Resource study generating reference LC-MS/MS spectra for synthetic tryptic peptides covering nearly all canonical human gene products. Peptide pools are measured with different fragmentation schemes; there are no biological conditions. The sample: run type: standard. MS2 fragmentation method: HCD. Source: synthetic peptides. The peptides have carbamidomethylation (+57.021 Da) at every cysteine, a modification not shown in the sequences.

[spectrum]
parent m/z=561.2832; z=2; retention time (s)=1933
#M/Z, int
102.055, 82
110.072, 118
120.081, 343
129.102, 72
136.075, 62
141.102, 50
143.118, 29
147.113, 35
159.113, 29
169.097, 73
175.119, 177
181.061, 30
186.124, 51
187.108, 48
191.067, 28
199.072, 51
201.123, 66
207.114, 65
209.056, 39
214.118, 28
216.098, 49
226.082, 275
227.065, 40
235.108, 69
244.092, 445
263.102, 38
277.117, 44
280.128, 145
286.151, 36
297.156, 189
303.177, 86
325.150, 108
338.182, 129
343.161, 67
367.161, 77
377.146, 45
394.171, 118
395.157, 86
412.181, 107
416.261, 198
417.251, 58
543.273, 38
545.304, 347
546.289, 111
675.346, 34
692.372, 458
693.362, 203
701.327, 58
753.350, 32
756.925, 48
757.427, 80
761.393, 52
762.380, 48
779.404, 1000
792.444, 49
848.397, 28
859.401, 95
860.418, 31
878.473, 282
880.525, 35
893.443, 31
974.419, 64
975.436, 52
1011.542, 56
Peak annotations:
102.055	a1
120.081	imm F
159.113	VS-CO internal
169.097	VS-H2O internal
175.119	y1
186.124	NV-CO internal
187.108	VS internal
207.114	SF-CO internal
214.118	NV internal
216.098	a2
226.082	b2-H2O
227.065	b2-NH3
235.108	SF internal
244.092	b2
277.117	FE internal
286.151	y2-NH3
303.177	y2
325.150	b3-H2O
343.161	b3
412.181	b4-H2O
416.261	y3
545.304	y4
675.346	y5-NH3
692.372	y5
761.393	y6-H2O
762.380	y6-NH3
779.404	y6
878.473	y7
Matches:
1) ENVSFELQR (0.99)
Precursor error: +0.5 ppm | Matched intensity: 65% | Cleavages seen: 7 of 8 | Measured neutral mass: 1120.552 Da